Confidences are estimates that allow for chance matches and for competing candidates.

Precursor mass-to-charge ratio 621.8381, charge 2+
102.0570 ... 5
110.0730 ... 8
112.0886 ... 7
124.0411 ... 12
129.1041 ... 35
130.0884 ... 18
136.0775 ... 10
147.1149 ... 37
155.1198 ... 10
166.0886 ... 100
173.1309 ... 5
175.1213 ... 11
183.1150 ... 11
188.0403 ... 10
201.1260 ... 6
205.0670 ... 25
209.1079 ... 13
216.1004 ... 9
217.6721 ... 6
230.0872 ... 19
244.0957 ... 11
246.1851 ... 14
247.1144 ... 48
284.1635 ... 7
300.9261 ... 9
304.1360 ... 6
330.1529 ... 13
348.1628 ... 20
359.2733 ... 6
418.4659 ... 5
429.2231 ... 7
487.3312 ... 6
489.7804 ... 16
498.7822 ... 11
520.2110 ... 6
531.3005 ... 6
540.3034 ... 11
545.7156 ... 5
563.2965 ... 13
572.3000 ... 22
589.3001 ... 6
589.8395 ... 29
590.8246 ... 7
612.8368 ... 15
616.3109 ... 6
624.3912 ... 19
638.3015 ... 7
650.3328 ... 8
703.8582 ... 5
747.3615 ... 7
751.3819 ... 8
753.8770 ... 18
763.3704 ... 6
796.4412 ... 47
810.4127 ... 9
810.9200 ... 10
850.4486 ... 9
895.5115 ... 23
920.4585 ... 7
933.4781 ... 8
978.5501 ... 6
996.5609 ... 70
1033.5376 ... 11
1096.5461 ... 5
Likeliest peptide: VM[Oxidation]TVGDHQLVK 99%
Molecular formula: C53H91N15O17S | Theoretical neutral mass: 1241.6438 Da | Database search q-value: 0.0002 | Taxon: Carnobacterium divergens | Precursor neutral mass: 1241.662 Da | Residues the ladder does not order: G5-D6
Matched peaks: 110.0730 imm(H) | 129.1041 y(1)-H2O | 130.0884 y(1)-NH3 | 147.1149 y(1) | 173.1309 internal TV-CO | 183.1150 b(2)-CH4SO | 201.1260 internal TV | 246.1851 y(2) | 247.1144 b(2) | 284.1635 b(3)-CH4SO | 330.1529 b(3)-H2O | 348.1628 b(3) | 359.2733 y(3) | 429.2231 b(4)-H2O | 487.3312 y(4) | 489.7804 y(9)-H2O(2+) | 498.7822 y(9)(2+) | 540.3034 y(10)-CH4SO(2+) | 563.2965 y(10)-H2O(2+) | 572.3000 y(10)(2+) | 589.8395 precursor-CH4SO(2+) | 612.8368 precursor-H2O(2+) | 624.3912 y(5) | 796.4412 y(7) | 895.5115 y(8) | 978.5501 y(9)-H2O | 996.5609 y(9)

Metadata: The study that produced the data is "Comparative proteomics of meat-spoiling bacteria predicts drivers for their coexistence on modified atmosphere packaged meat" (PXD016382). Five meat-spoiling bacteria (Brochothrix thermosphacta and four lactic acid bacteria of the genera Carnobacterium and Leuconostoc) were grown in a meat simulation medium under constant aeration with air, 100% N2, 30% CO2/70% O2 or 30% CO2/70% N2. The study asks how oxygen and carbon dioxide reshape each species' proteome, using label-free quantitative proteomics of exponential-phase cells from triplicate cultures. Sample details: material: bacterial cells; medium: meat simulation medium; time: exponential growth phase. Cleaved with trypsin. Acquired on Q Exactive HF-X with HCD.